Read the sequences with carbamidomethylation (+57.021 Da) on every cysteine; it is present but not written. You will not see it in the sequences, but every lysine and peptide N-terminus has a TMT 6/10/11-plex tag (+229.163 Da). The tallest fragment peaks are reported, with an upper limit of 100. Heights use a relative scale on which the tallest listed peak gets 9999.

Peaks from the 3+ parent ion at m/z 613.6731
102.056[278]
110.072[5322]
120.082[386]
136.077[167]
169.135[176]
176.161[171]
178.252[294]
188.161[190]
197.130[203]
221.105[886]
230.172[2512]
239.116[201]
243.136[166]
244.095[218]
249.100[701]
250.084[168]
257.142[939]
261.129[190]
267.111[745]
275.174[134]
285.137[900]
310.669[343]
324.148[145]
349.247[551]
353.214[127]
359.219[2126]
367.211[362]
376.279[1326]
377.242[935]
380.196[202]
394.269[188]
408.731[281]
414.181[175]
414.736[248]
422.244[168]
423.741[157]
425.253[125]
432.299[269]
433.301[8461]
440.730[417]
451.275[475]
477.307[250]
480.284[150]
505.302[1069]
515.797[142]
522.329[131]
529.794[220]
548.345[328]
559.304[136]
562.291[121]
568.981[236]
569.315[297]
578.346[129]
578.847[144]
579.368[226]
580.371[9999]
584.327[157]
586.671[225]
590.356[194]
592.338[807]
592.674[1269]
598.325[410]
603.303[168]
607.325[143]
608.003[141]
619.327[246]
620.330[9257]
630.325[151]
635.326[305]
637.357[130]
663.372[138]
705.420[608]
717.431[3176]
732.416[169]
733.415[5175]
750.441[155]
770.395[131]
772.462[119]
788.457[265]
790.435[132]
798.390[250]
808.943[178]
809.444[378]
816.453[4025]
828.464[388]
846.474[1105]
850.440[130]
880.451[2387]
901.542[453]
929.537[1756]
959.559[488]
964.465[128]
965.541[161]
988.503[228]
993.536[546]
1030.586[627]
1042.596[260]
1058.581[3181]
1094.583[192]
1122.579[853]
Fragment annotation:
- y1 +K, 376.28
- y2 +G, 433.30
- y3 +F, 580.37
- y4 +H, 717.43
- y4(2+), 359.22
- y5 +E, 846.47
- y5(2+), 423.74
- y6 +L, 959.56
- y6(2+), 480.28
- b1 +F, 377.24
- b2 +Q, 505.30
- b3 +D, 620.33
- b4 +L, 733.42
- b5 +M[Oxidation], 880.45
- b6 +L, 993.54
- b7 +E, 1122.58
- b8(2+) +H, 630.33
- y5-H2O, 828.46
- y5-H2O(2+), 414.74
- y7-CH4SO, 1042.60
- b3-NH3, 603.30
- b5-CH4SO, 816.45
- b6-CH4SO, 929.54
- b7-CH4SO, 1058.58
- a1, 349.25
- a2, 477.31
- a3, 592.34
- a4, 705.42
- a6, 965.54
- a7, 1094.58
- parent-NH3(3+), 608.00
- int(EH-CO), 239.12
- int(LE), 243.14
- int(QD), 244.10
- int(EH-H2O), 249.10
- int(HF-CO), 257.14
- int(LM[Oxidation]), 261.13
- int(EH), 267.11
- int(HF), 285.14
- int(LEH), 380.20
- int(EHF), 414.18
- imm E, 102.06
- imm H, 110.07
- imm F, 120.08
- whole tag, 230.17
ID: FQDLM[Oxidation]LEHFGK
Probability correct: 99%
PTMs: oxidation on M5
Precursor mass error: +9.4 ppm
Explained intensity: 84%
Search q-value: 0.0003
Protein: Uncharacterized protein (Dhaf_1484, B8FP11)
Location: 6-16
Neutral mass: 1837.997 Da
Residues whose order the peaks leave open: none

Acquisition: Sample origin: Desulfitobacterium hafniense DCB-2. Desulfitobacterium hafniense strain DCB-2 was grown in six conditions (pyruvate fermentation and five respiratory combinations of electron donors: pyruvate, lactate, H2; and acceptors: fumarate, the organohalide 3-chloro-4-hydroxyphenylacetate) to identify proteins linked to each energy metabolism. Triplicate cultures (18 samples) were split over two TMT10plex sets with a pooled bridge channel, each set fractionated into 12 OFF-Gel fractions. Recorded for this sample: strain: DCB-2; material: cells; extract: OFF-Gel peptide fraction; fraction: 05. Proteolytic enzyme: trypsin. The instrument was Orbitrap Fusion Lumos, and the fragmentation method was HCD.